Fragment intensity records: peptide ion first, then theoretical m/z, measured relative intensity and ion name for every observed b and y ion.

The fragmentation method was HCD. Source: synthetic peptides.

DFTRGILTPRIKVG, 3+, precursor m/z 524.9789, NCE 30
175.108|208 y2
335.224|83 y6^2
452.748|83 b8^2
577.273|42 b5
579.325|42 b10^2
655.917|125 y12^2
669.441|375 y6
690.357|250 b6
699.914|999 b12^2
770.488|83 y7
803.441|166 b7
883.572|42 y8

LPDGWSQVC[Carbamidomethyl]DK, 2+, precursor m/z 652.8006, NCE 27
147.113|30 y1
211.144|50 b2
262.140|40 y2
326.171|40 b3
383.193|30 b4
422.170|91 y3
521.239|50 y4
569.272|30 b5
596.259|999 y10^2
649.297|40 y5
736.329|172 y6
784.362|10 b7
883.431|20 b8
922.409|30 y7
979.430|91 y8
1094.457|141 y9
1158.488|20 b10
1191.510|50 y10

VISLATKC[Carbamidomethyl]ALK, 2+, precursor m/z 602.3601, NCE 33
147.113|400 y1
213.160|320 b2
260.197|90 y2
300.192|190 b3
396.226|60 y7^2
452.768|100 y8^2
491.265|200 y4
496.284|320 y9^2
552.826|110 y10^2
619.360|100 y5
720.407|310 y6
791.444|460 y7
904.528|210 y8
991.560|999 y9
1104.645|60 y10

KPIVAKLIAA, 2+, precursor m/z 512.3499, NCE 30
161.092|460 y2
226.155|230 b2
274.176|120 y3
339.239|240 b3
375.765|220 b7^2
432.307|569 b8^2
438.307|250 b4
448.302|999 y9^2
467.826|420 b9^2
509.345|380 b5
515.355|110 y5
586.392|250 y6
637.440|210 b6
685.461|410 y7
750.524|390 b7
798.545|230 y8
863.608|250 b8
895.598|480 y9

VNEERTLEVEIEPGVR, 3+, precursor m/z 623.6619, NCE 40
175.119|230 y1
214.119|80 b2
214.634|80 y4^2
274.187|20 y2
331.209|90 y3
343.161|20 b3
365.180|20 b6^2
428.262|999 y4
486.243|20 b8^2
557.304|140 y5
628.305|30 b5
670.388|180 y6
699.391|20 y12^2
729.353|30 b6
763.912|40 y13^2
799.431|120 y7
828.434|50 y14^2
842.437|30 b7
885.455|70 y15^2
898.499|60 y8
971.479|200 b8
1027.542|30 y9
1070.548|30 b9
1199.590|60 b10
1241.674|10 y11

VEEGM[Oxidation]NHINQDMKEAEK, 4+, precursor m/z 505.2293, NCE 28
147.113|250 y1
229.118|549 b2
276.155|50 y2
302.669|17 y5^2
347.193|83 y3
368.189|566 y6^2
425.702|50 y7^2
448.219|17 y11^3
476.235|200 y4
489.732|17 y8^2
546.753|150 y9^2
554.252|516 y14^3
597.266|999 y15^3
603.295|133 y10^2
604.330|183 y5
640.281|483 y16^3
642.270|17 b11^2
671.825|117 y11^2
728.846|150 y12^2
735.371|117 y6
802.364|50 y13^2
830.875|333 y14^2
850.398|117 y7
978.456|50 y8
1092.499|50 y9

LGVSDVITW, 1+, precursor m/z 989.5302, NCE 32
171.113|50 b2
205.097|90 y1
270.181|180 b3
306.145|210 y2
357.213|90 b4
472.240|999 b5
571.309|649 b6
684.393|130 b7

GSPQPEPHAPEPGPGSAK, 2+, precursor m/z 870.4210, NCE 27
147.113|60 y1
218.150|40 y2
242.114|20 b3
305.182|30 y3
370.172|190 b4
459.256|110 y5
467.225|30 b5
516.278|30 y6
524.265|30 y11^2
572.791|270 y12^2
596.267|200 b6
613.330|599 y7
685.839|889 y14^2
749.868|30 y15^2
797.368|70 b17^2
798.394|999 y16^2
830.379|90 b8
839.426|420 y9
841.910|40 y17^2
901.416|290 b9
910.463|200 y10
1047.522|40 y11
1127.512|290 b11
1144.575|529 y12
1224.564|20 b12
1281.586|60 b13
1370.670|490 y14

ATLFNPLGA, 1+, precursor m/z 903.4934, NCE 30
173.092|40 b2
260.160|60 y3
286.176|90 b3
357.213|999 y4
433.245|60 b4
471.256|170 y5
547.287|130 b5
644.340|60 b6

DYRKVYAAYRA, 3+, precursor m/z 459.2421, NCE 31
240.632|20 y4^2
246.156|30 y2
276.150|20 y5^2
279.098|20 b2
282.150|20 b4^2
331.685|260 b5^2
357.682|60 y6^2
409.219|340 y3
413.216|120 b6^2
448.735|40 b7^2
480.257|899 y4
549.314|90 y9^2
551.294|999 y5
563.294|300 b4
630.846|30 y10^2
662.362|170 b5
714.357|509 y6
813.425|30 y7
825.425|20 b6

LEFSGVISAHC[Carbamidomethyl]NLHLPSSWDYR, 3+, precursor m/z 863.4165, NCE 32
175.119|70 y1
243.134|470 b2
338.182|719 y2
390.202|50 b3
453.209|30 y3
455.706|30 y7^2
477.234|30 b4
534.256|20 b5
633.324|50 b6
639.289|30 y4
726.321|30 y5
774.357|70 y12^2
783.380|70 b14^2
813.353|40 y6
839.922|20 b15^2
842.886|130 y13^2
878.405|70 y14^2
910.405|999 y7
921.921|310 y15^2
978.463|260 y16^2
1023.489|260 y8
1027.997|30 y17^2
1056.508|120 y18^2
1100.024|180 y19^2
1160.548|140 y9
1173.558|170 y20^2
1238.079|30 y21^2
1273.632|30 y10
1315.610|30 b12
1387.675|50 y11
1428.694|60 b13
1547.706|60 y12
1684.765|30 y13

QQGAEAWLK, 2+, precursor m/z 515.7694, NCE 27
147.113|410 y1
257.124|140 b2
260.197|330 y2
359.200|10 y6^2
387.711|30 y7^2
446.276|240 y3
451.740|30 y8^2
517.313|519 y4
585.263|10 b6
646.356|470 y5
717.393|120 y6
771.342|10 b7
774.414|999 y7
884.426|20 b8
902.473|30 y8